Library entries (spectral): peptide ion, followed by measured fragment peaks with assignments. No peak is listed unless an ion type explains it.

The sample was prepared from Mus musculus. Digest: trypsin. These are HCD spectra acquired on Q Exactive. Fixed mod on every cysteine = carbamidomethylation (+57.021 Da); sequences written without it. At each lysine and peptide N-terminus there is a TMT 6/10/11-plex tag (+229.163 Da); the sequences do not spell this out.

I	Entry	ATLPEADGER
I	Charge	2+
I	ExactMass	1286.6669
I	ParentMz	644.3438
Ion m/z	int	ion
112.087	8	imm(R-NH3)
158.093	16	y1-NH3
175.119	60	y1
187.072	7	int. AD
199.108	5	int. PE-CO
227.103	9	int. PE
230.170	40	cleaved tag
273.213	16	a1
298.140	6	int. PEA
301.208	24	b1
344.157	6	y3-NH3
361.183	100	y3
374.261	8	a2
384.244	6	b2-H2O
402.255	45	b2
413.167	10	int. PEAD
487.345	15	a3
497.329	7	b3-H2O
515.340	42	b3
547.248	14	y5
741.436	12	b5
773.343	12	y7
927.500	14	b7
987.474	5	y9
Match probability: 0.99

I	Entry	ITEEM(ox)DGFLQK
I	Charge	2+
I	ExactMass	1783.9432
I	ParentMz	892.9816
Ion m/z	int	ion
120.081	4	imm(F)
230.170	100	cleaved tag
315.260	25	a1
343.255	31	b1
376.276	29	y1
444.302	10	b2
487.308	5	y2-NH3
504.335	14	y2
545.352	5	a3
573.345	16	b3
617.420	13	y3
674.392	8	a4
702.387	13	b4
785.426	3	b5-CH4SO
821.509	29	y5
860.980	40	prec-CH4SO^2
861.482	48	prec-CH4SO^2 isotope
900.451	22	b6-CH4SO
936.538	5	y6
957.473	5	b7-CH4SO
1019.573	6	y7-CH4SO
1104.540	5	b8-CH4SO
1378.702	7	y10-CH4SO
Match probability: 0.99